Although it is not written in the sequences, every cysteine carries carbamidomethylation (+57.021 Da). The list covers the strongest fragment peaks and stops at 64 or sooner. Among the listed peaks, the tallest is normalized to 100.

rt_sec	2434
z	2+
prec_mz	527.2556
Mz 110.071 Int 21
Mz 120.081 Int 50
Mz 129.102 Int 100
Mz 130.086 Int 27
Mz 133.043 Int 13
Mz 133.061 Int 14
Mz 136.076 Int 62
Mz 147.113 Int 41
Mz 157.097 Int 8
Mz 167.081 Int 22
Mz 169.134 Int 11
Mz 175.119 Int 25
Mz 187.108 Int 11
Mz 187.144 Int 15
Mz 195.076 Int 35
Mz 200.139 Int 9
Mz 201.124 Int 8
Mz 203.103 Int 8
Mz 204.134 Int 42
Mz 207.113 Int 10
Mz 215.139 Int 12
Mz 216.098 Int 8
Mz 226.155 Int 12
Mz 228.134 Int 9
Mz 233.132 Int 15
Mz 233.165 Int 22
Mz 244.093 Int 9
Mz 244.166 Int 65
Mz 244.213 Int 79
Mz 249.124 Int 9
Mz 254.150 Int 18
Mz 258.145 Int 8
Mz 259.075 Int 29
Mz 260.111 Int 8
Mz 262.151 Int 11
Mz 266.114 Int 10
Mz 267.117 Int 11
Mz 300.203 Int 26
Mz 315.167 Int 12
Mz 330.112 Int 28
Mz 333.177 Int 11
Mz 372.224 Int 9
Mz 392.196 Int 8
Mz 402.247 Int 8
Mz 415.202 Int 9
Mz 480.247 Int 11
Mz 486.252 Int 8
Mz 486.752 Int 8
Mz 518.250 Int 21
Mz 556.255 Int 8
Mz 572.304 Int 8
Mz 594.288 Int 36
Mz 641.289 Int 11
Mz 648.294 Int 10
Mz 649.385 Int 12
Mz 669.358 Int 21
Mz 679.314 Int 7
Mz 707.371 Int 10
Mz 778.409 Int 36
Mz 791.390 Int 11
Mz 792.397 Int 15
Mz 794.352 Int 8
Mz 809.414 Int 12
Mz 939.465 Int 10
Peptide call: QM(ox)AINFEGK (very high, 99%)
Mods: oxidation on M2
Elemental formula: C45H72N12O15S
Monoisotopic mass: 1052.4961 Da
Bond coverage: 7 of 8
Protein: Calpain family cysteine protease, putative (EHI_045290, C4LTE2)
Protein positions: 299-307
Measured neutral mass: 1052.497 Da
Stretches of unproven order: Q1-M2
Annotated peaks:
imm(F)	120.081
y1-H2O	129.102
y1-NH3	130.086
y1	147.113
y2-NH3	187.108
y2	204.134
b2-NH3	259.075
y3-H2O	315.167
b3-NH3	330.112
y3	333.177
y4	480.247
precursor-H2O++	518.250
b5-H2O	556.255
y5	594.288
y6	707.371
y7	778.409

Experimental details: Material from Entamoeba histolytica HM-1:IMSS was analysed. Sample conditions: strain: HM-1:IMSS; material: trophozoites; genotype: HA-EhRacM overexpression; treatment: DSP crosslinking; medium: BIS medium; extract: anti-HA co-immunoprecipitation eluate. Protein digestion was performed with trypsin. For these measurements the instrument was Orbitrap Fusion Lumos.